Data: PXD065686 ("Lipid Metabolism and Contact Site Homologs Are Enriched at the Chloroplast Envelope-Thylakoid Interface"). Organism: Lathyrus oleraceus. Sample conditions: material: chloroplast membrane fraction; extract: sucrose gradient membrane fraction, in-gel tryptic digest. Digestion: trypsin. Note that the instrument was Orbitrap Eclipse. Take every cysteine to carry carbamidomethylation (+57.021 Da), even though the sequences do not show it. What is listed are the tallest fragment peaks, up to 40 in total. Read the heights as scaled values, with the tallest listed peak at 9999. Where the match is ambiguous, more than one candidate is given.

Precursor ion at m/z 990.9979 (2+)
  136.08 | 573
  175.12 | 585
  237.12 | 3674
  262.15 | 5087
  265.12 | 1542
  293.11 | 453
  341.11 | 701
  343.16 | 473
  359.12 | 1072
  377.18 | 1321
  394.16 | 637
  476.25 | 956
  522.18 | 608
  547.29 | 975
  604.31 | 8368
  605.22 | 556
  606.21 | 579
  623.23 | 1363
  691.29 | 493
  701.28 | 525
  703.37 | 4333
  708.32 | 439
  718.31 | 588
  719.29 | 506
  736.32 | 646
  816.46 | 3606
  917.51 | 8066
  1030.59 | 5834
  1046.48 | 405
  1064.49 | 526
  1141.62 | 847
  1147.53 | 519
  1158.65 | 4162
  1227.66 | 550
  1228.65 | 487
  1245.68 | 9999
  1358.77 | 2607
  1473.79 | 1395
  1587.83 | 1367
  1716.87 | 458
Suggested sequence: TYENDLSQLTLVGAVDSR
Assignment confidence: 0.99
Could also be: none
PTMs: none; Matched intensity: 99%; Backbone bonds with an ion: 16 of 17; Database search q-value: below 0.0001; Protein: Uncharacterized protein (KIW84_015369, A0A9D5BQC6); Protein positions: 76-93; Stretches of unproven order: T1-Y2
Fragment ions: 136.08 is Imm-Y | 175.12 is y1 | 237.12 is a2 | 262.15 is y2 | 265.12 is b2 | 293.11 is int(YE) | 341.11 is int(END-H2O) | 343.16 is int(NDL) | 359.12 is int(END) | 377.18 is y3 | 394.16 is b3 | 476.25 is y4 | 522.18 is int(YEND) | 547.29 is y5 | 604.31 is y6 | 605.22 is b5-H2O | 606.21 is b5-NH3 | 623.23 is b5 | 703.37 is y7 | 708.32 is a6 | 718.31 is b6-H2O | 719.29 is b6-NH3 | 736.32 is b6 | 816.46 is y8 | 917.51 is y9 | 1030.59 is y10 | 1046.48 is b9-H2O | 1064.49 is b9 | 1141.62 is y11-NH3 | 1147.53 is b10-H2O | 1158.65 is y11 | 1227.66 is y12-H2O | 1228.65 is y12-NH3 | 1245.68 is y12 | 1358.77 is y13 | 1473.79 is y14 | 1587.83 is y15 | 1716.87 is y16